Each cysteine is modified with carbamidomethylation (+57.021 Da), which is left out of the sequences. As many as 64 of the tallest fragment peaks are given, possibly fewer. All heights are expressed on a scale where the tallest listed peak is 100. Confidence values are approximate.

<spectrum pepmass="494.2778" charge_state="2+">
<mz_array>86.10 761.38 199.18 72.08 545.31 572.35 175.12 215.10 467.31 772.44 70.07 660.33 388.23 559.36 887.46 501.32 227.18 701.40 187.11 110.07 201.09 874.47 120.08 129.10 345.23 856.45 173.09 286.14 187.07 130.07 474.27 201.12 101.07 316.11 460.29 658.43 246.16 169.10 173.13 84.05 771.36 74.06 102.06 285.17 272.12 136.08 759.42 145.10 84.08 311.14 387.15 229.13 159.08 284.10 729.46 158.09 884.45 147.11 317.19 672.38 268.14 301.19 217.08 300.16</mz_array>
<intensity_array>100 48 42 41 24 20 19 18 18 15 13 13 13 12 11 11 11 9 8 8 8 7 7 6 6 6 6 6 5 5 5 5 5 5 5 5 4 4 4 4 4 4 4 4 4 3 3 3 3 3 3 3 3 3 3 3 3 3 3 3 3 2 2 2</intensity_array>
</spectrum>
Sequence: LLTDAEVAR
Probability: 99%
Mods: none
Theoretical neutral mass: 986.5397 Da
Backbone bonds with an ion: 8 of 8
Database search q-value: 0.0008
Protein: Depupylase (dop, A0ABY3ZA86)
Location: 416-424
Neutral mass: 986.541 Da
Marked peaks: {"y1 +R": 175.12, "y2 +A": 246.16, "y3 +V": 345.23, "y4 +E": 474.27, "y5 +A": 545.31, "y6 +D": 660.33, "y7 +T": 761.38, "y8 +L": 874.47, "b2 +LL": 227.18, "y1-NH3": 158.09, "y2-NH3": 229.13, "y8-H2O": 856.45, "a2": 199.18, "internal DA-CO": 159.08, "internal AE-CO": 173.09, "internal DA": 187.07, "internal AE": 201.09, "internal TD": 217.08, "internal DAE": 316.11, "imm V": 72.08, "imm T": 74.06, "imm E-H2O": 84.05, "imm L/I": 86.10, "imm E": 102.06}

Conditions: This sample is of Streptomyces rimosus subsp. rimosus origin. Sample details: material: cells. The protein sample was treated with trypsin for digestion. Data were collected on Q Exactive HF. Fragment peaks have been charge-reduced to 1+ wherever their charge could be determined.